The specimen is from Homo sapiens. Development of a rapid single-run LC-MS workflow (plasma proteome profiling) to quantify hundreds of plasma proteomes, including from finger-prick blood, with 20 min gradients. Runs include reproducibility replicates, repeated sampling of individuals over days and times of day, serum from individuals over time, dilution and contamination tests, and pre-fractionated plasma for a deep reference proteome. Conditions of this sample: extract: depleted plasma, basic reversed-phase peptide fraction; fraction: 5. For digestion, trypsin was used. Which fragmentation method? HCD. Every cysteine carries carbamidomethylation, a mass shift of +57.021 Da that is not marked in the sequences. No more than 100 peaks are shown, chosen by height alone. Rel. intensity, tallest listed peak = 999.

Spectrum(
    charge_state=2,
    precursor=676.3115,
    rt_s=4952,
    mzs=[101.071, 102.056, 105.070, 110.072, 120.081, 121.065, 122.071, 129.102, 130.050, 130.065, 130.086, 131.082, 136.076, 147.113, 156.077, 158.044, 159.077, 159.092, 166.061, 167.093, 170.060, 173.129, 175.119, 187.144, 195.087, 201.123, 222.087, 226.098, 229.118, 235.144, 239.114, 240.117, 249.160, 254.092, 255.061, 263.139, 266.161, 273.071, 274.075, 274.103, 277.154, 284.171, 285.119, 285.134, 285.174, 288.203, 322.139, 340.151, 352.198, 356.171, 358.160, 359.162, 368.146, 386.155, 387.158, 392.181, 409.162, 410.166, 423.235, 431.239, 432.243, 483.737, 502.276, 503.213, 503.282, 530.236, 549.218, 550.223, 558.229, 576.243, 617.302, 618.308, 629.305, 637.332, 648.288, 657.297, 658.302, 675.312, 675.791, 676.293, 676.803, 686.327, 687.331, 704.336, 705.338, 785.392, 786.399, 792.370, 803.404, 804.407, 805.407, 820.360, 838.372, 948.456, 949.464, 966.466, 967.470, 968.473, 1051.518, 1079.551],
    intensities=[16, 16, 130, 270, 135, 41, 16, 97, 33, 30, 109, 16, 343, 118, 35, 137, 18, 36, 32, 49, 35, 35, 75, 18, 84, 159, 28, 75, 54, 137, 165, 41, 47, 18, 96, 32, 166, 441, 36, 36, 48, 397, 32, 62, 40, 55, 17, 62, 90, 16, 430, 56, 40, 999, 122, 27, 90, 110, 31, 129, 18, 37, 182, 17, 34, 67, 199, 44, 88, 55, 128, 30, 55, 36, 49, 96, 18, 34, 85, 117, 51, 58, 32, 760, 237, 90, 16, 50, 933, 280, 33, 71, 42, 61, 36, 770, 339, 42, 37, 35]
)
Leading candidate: [+42.0106]-DDLYVSDAFHK
P(correct): 99%
Mods: acetylation on the N-terminus | Error: -0.6 ppm | Bonds covered: 10 of 10 | Protein's organism: Homo sapiens | Precursor neutral mass: 1350.608 Da | Residues the ladder does not order: none
Ions assigned: 110.072: immonium H, 120.081: immonium F, 129.102: y1-H2O+, 130.050: a1+, 130.086: y1-NH3+, 136.076: immonium Y, 147.113: y1+, 158.044: b1+, 201.123: DL-CO internal, 229.118: DL internal, 235.144: YV-CO internal, 249.160: LY-CO internal, 255.061: b2-H2O+, 263.139: YV internal, 266.161: y2-H2O+, 273.071: b2+, 274.075: b2+ 13C, 274.103: SDA internal, 277.154: LY internal, 284.171: y2+, 285.134: FH internal, 285.174: y2+ 13C, 356.171: AFH internal, 358.160: a3+, 359.162: a3+ 13C, 368.146: b3-H2O+, 386.155: b3+, 387.158: b3+ 13C, 392.181: DLY internal, 431.239: y3+, 432.243: y3+ 13C, 483.737: y8++, 502.276: y4+, 503.282: y4+ 13C, 549.218: b4+, 550.223: b4+ 13C, 617.302: y5+, 618.308: y5+ 13C, 648.288: b5+, 686.327: y6-H2O+, 687.331: y6-H2O+ 13C, 704.336: y6+, 705.338: y6+ 13C, 785.392: y7-H2O+, 786.399: y7-H2O+ 13C, 803.404: y7+, 804.407: y7+ 13C, 805.407: y7+ 13C2, 948.456: y8-H2O+, 949.464: y8-H2O+ 13C, 966.466: y8+, 967.470: y8+ 13C, 968.473: y8+ 13C2, 1079.551: y9+